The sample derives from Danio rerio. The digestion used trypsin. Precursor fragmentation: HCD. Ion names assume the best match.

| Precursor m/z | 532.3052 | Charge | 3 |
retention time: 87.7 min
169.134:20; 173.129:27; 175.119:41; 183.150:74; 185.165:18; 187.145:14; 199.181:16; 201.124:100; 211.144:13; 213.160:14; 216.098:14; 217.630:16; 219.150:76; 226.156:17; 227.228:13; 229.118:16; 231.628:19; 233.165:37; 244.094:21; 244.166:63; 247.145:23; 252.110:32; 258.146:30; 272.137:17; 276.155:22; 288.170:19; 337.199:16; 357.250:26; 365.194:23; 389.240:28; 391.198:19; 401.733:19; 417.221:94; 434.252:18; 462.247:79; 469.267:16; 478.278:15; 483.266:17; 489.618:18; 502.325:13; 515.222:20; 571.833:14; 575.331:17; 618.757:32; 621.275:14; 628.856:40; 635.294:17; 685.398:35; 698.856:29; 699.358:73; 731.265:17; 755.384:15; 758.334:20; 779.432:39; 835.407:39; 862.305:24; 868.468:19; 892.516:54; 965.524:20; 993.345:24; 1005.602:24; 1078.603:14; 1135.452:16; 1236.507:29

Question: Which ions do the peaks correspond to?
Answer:
  276.155 y2 +EK
  389.240 y3 +L
  502.325 y4 +L
  779.432 y6 +NY
  892.516 y7 +L
  1005.602 y8 +I
  571.833 y9^2 +H
  628.856 y11^2 +GG
  685.398 y12^2 +I
  489.618 y13^3 +P
  258.146 y2-H2O

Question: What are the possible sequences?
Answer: GAPIGGHILNYLLEK
Probability correct: 0.99